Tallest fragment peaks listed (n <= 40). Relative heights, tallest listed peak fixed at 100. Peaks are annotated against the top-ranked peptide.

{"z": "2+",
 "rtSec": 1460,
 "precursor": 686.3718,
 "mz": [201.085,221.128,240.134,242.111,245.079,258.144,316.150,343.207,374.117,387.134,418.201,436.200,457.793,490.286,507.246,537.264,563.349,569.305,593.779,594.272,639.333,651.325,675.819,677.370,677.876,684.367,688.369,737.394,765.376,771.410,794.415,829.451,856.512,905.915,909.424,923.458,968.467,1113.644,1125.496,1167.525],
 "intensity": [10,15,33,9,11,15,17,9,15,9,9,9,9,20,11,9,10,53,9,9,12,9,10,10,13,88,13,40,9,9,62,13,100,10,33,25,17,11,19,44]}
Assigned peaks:
- 490.286: y(4)
- 856.512: y(8)
- 1113.644: y(10) +EK
- 258.144: y(2)-H2O
- 765.376: b(7)-H2O
- 677.370: precursor-H2O^2
- 677.876: precursor-H2O^2 M+1
Peptide: EEEKPAVVTIEK
Probability correct: 0.90
Formula: C60H102N14O22
Monoisotopic mass: 1370.7293 Da
Share of listed intensity explained: 21%
Cleavages seen: 3 of 11
Order not fixed by the main ion series: E3-K4, P5-V8, T9-K12

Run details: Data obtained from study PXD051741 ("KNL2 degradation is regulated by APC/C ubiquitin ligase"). Taxon: Arabidopsis thaliana. Recorded for this sample: extract: IgG bead affinity purification, in-gel tryptic digest. For digestion, trypsin was used. The mass spectrometer was maXis.